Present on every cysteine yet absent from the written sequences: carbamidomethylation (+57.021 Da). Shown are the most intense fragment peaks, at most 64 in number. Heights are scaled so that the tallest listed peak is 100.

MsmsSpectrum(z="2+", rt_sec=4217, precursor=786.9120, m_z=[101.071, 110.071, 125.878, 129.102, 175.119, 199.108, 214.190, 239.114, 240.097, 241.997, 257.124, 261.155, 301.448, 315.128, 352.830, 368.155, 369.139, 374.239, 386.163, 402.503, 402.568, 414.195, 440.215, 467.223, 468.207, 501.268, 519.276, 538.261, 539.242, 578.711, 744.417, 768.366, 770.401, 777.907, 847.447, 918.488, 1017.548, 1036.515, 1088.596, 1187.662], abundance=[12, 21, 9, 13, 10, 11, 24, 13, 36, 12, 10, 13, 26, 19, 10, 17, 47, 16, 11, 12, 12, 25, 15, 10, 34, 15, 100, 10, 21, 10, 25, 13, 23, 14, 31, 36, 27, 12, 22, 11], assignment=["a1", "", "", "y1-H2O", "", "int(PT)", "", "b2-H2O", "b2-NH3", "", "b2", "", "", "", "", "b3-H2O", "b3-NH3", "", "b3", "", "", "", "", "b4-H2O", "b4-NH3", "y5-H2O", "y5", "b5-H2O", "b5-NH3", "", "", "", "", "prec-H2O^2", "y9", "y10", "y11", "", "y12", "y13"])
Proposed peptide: QQEVAVAGASLPTSSK
Confidence: fairly high
Precursor error: -3.8 ppm | Matched intensity: 62% | Cleavages seen: 7 of 15 | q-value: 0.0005 | Measured neutral mass: 1571.809 Da | Residues the ladder does not order: G8-L11, P12-K16

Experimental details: The sample was prepared from Sus scrofa domesticus. Proteins were proteolysed with trypsin. The fragmentation method was HCD, and the measurements were made on Q Exactive HF.